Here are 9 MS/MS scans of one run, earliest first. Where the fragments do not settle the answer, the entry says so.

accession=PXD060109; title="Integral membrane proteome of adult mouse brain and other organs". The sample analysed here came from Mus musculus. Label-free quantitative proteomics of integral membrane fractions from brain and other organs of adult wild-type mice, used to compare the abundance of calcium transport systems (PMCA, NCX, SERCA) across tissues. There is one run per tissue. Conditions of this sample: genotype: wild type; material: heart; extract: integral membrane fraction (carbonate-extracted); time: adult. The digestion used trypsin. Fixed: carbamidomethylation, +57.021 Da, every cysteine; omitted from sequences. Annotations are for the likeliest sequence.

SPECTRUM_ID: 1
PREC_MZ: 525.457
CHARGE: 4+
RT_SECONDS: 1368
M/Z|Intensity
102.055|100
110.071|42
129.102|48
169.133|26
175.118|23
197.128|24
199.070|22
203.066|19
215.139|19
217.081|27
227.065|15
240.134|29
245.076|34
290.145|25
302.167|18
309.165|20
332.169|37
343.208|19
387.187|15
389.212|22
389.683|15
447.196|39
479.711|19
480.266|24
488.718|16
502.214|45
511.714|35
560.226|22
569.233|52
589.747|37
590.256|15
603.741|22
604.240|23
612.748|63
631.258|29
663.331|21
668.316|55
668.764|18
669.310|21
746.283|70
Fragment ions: 102.055 = immonium E, 110.071 = immonium H, 175.118 = y1, 199.070 = ES-H2O internal, 203.066 = SD internal, 217.081 = ES internal, 227.065 = ED-H2O internal, 240.134 = b2-H2O, 245.076 = ED internal, 290.145 = y2, 332.169 = y5++, 387.187 = b3, 389.212 = y3, 389.683 = y6++, 447.196 = y7++, 502.214 = b4, 511.714 = y8++, 560.226 = y9-H2O++, 569.233 = y9++, 603.741 = y10-H2O++, 604.240 = y10-NH3++, 612.748 = y10++, 631.258 = b5, 663.331 = y5, 746.283 = b6
Peptide call: KEEDEDESDEDDHHVS[+27.9949]R (prob. 0.90)
Bonds covered: 13 of 16; Protein match: Histidine-rich calcium-binding protein (Hrc, Q9WVE4); Location: 317-333

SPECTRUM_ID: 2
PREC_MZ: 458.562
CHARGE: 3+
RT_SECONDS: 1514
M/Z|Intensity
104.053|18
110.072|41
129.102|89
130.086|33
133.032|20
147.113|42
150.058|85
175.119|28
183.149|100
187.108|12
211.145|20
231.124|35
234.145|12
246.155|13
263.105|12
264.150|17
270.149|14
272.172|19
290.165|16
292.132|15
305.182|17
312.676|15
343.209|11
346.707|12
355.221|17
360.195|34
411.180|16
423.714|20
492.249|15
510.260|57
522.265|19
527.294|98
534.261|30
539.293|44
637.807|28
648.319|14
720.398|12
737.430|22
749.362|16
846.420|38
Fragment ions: 104.053 = immonium M, 110.072 = immonium H, 129.102 = y1-H2O, 130.086 = y1-NH3, 147.113 = y1, 234.145 = y2, 263.105 = b2, 305.182 = y3, 423.714 = y8++, 492.249 = y9++, 637.807 = y11++, 648.319 = y6, 749.362 = y7, 846.420 = y8
Peptide call: VM[+31.9898]KHPTDLDASK (prob. 0.90)
Bonds covered: 9 of 11; Protein match: Creatine kinase S-type, mitochondrial (Ckmt2, Q6P8J7); Location: 138-149

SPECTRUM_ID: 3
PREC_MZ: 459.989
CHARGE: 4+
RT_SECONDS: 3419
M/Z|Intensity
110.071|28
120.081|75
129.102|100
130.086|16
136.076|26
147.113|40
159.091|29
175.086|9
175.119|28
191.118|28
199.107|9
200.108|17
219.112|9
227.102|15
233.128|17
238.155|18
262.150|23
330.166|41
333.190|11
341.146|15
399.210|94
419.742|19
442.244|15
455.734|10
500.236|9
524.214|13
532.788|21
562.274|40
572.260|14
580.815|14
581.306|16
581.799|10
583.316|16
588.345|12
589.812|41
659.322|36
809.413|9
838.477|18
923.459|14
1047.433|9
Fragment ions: 110.071 = immonium H, 136.076 = immonium Y, 175.119 = y1, 199.107 = PE-CO internal, 200.108 = y3++, 227.102 = PE internal, 238.155 = b2-H2O, 262.150 = y2, 330.166 = y5++, 341.146 = PEN internal, 399.210 = y3, 419.742 = b7++, 455.734 = parent-NH3++++, 500.236 = y8++, 532.788 = b9++, 562.274 = y4, 589.812 = b10++, 659.322 = y5, 838.477 = b7
Peptide call: [+27.9949]-VKTDRPLPENPYHSR (prob. 0.75); else VKT[+27.9949]DRPLPENPYHSR (prob. 0.15)
Protein match: NADH dehydrogenase [ubiquinone] 1 alpha subcomplex subunit 8 (Ndufa8, Q9DCJ5); Location: 131-145

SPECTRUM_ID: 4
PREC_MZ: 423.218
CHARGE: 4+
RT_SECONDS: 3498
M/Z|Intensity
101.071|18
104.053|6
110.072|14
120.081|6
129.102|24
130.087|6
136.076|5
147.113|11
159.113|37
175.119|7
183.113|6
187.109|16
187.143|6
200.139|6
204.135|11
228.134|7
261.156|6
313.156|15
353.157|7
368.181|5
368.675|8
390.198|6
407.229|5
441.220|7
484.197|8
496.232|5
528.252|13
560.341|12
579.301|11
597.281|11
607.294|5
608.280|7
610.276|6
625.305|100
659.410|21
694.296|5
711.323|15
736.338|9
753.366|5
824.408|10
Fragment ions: 101.071 = immonium Q, 104.053 = immonium M, 110.072 = immonium H, 175.119 = y1, 187.143 = a2, 200.139 = IN-CO internal, 228.134 = IN internal, 313.156 = y5++, 353.157 = TNH internal, 368.181 = y6-H2O++, 368.675 = y6-NH3++, 441.220 = y3, 484.197 = TNHM internal, 496.232 = NHMI internal, 528.252 = y4, 597.281 = b5, 607.294 = y5-H2O, 608.280 = y5-NH3, 625.305 = y5, 736.338 = y6-NH3, 753.366 = y6, 824.408 = b7
Peptide call: LTNHMINLQPSHT[+27.9949]R (prob. 0.80); else LTNHMINLQPS[+27.9949]HTR (prob. 0.05)

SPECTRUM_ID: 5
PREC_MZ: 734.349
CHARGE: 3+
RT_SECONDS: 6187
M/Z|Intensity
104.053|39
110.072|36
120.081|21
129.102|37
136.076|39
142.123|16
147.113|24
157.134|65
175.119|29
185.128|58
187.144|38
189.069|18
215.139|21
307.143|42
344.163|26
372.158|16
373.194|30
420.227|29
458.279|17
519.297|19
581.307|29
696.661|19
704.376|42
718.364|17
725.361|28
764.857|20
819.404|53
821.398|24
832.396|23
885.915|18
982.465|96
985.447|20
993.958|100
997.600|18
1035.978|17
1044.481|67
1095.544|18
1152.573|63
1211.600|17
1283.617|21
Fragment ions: nothing assigned
Peptide call: unknown

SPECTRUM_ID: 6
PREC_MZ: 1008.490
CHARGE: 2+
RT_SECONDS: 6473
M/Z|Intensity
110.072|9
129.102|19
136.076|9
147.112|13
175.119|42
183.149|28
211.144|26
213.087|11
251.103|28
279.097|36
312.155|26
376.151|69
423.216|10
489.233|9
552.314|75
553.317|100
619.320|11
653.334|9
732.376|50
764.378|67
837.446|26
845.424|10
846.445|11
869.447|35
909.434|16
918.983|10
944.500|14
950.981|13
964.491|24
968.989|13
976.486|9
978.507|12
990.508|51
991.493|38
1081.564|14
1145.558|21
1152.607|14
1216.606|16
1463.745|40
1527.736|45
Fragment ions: 110.072 = immonium H, 129.102 = y1-H2O, 136.076 = immonium Y, 147.112 = y1, 183.149 = PL-CO internal, 211.144 = PL internal, 213.087 = PD internal, 251.103 = a2, 279.097 = b2, 312.155 = PDV internal, 376.151 = b3, 489.233 = b4, 619.320 = PDVAHV internal, 732.376 = y14-CH4SO++, 764.378 = y14++, 837.446 = y16-CH4SO++, 869.447 = y16++, 909.434 = y8, 918.983 = y17-CH4SO++, 944.500 = y9-CH4SO, 950.981 = y17++, 976.486 = parent-CH4SO++, 990.508 = y9-H2O, 991.493 = y9-NH3, 1081.564 = y10-CH4SO, 1145.558 = y10, 1152.607 = y11-CH4SO, 1216.606 = y11, 1463.745 = y14-CH4SO, 1527.736 = y14
Peptide call: DYPLPDVAHVTM[+15.9949]LSAS[+27.9949]QK (prob. 0.15); else DYPLPDVAHVTM[+15.9949]LS[+27.9949]ASQK (prob. 0.15); else DYPLPDVAHVT[+27.9949]M[+15.9949]LSASQK (prob. 0.10)

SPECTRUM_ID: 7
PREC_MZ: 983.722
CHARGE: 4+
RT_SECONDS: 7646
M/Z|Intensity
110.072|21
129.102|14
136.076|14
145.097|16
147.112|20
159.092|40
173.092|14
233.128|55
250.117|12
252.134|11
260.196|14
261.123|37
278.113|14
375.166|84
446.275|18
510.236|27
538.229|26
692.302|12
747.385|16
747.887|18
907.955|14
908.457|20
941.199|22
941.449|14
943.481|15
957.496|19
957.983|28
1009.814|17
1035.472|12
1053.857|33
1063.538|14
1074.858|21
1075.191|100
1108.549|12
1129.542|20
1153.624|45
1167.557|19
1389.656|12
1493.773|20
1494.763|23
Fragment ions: 110.072 = immonium H, 129.102 = y1-H2O, 136.076 = immonium Y, 145.097 = a2, 147.112 = y1, 159.092 = immonium W, 173.092 = b2, 252.134 = b3-H2O, 260.196 = y2, 375.166 = PYN internal, 446.275 = y3, 538.229 = PYNY internal, 692.302 = b6-H2O, 747.385 = y13++, 747.887 = y13++ M+1, 907.955 = y16++, 908.457 = y16++ M+1, 943.481 = y8, 957.496 = y17++, 1063.538 = y19++, 1074.858 = y29+++, 1153.624 = y10, 1493.773 = y13
Peptide call: ATPYNYPVPVRDDGNM[+15.9949]PDVPSHPQDPLGPS[+27.9949]LDWLK (prob. 0.30)

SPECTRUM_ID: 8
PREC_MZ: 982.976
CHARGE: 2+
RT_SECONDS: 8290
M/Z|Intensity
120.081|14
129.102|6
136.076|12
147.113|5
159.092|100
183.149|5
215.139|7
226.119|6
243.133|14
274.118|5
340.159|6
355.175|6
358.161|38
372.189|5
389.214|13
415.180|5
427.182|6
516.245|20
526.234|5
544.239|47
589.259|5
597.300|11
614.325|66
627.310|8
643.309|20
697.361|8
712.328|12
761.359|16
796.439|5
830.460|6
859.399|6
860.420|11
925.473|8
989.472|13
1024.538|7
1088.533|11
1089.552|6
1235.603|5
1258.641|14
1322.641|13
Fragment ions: 120.081 = immonium F, 129.102 = y1-H2O, 147.113 = y1, 159.092 = immonium W, 215.139 = a2, 226.119 = PQ internal, 243.133 = b2, 340.159 = PQN internal, 358.161 = b3, 372.189 = y3-NH3, 389.214 = y3, 516.245 = a4, 526.234 = b4-H2O, 544.239 = b4, 597.300 = y5-NH3, 614.325 = y5, 643.309 = b5, 697.361 = y6-CH4SO, 712.328 = b6-H2O, 761.359 = y6, 859.399 = b7-H2O, 860.420 = y7, 925.473 = y8-CH4SO, 989.472 = y8, 1024.538 = y9-CH4SO, 1088.533 = y9, 1235.603 = y10, 1258.641 = y11-CH4SO, 1322.641 = y11
Peptide call: [+27.9949]-TIDWVSFVEVM[+15.9949]PQNQK (prob. 0.75); else T[+27.9949]IDWVSFVEVM[+15.9949]PQNQK (prob. 0.10)
Protein match: ATP synthase peripheral stalk subunit d, mitochondrial (Atp5pd, Q9DCX2); Location: 10-25

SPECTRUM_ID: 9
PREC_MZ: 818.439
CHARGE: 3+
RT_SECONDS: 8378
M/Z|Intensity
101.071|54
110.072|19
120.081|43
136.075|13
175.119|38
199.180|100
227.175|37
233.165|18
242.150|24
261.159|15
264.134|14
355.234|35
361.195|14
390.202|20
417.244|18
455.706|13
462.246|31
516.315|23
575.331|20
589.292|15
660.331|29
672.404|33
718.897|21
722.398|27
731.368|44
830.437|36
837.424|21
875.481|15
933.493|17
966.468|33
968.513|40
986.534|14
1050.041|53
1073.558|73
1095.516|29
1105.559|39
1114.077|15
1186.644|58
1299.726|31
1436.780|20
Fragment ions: 101.071 = immonium Q, 110.072 = immonium H, 136.075 = immonium Y, 175.119 = y1, 199.180 = a2, 227.175 = b2, 242.150 = LQ internal, 355.234 = b3, 417.244 = y3, 516.315 = y4, 672.404 = y6, 718.897 = y13++, 875.481 = y16++, 968.513 = y18++, 986.534 = y9, 1050.041 = y19++, 1073.558 = y10, 1105.559 = y20-NH3++, 1114.077 = y20++, 1186.644 = y11, 1299.726 = y12, 1436.780 = y13
Peptide call: LLQYADALEHLLST[+27.9949]GQGVVLER (prob. 0.80); else LLQYADALEHLLS[+27.9949]TGQGVVLER (prob. 0.05)
Protein match: NADH dehydrogenase [ubiquinone] 1 alpha subcomplex subunit 10, mitochondrial (Ndufa10, Q99LC3); Location: 140-161